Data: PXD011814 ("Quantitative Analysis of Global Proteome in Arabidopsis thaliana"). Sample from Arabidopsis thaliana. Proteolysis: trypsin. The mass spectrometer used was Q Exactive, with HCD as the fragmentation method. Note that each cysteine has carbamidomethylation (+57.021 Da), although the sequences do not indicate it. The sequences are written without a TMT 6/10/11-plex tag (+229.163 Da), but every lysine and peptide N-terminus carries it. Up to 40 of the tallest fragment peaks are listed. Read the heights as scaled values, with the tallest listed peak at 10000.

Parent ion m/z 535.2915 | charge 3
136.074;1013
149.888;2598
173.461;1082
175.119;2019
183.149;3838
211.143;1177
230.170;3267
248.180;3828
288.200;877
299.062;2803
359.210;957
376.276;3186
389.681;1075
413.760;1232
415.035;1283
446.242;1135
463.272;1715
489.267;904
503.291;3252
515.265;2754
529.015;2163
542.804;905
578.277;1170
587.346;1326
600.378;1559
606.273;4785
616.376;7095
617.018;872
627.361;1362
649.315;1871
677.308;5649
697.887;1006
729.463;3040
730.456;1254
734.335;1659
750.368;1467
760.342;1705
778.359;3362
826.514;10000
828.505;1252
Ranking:
1) ESCATPILTQVR, 0.99
Chemical formula: C65[13C]4H119N18[15N]O22S
Theoretical neutral mass: 1602.8602 Da
Error: -4.7 ppm
Explained intensity: 61%
Backbone bonds with an ion: 9 of 11
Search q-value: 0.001
Marked peaks:
175.119  y1+
503.291  y4+
616.376  y5+
729.463  y6+
826.514  y7+
413.760  y7++
359.210  b1+
446.242  b2+
606.273  b3+
677.308  b4+
778.359  b5+
760.342  b5-H2O+
578.277  a3+
649.315  a4+
750.368  a5+
183.149  int(PI-CO)
211.143  int(PI)
230.170  whole tag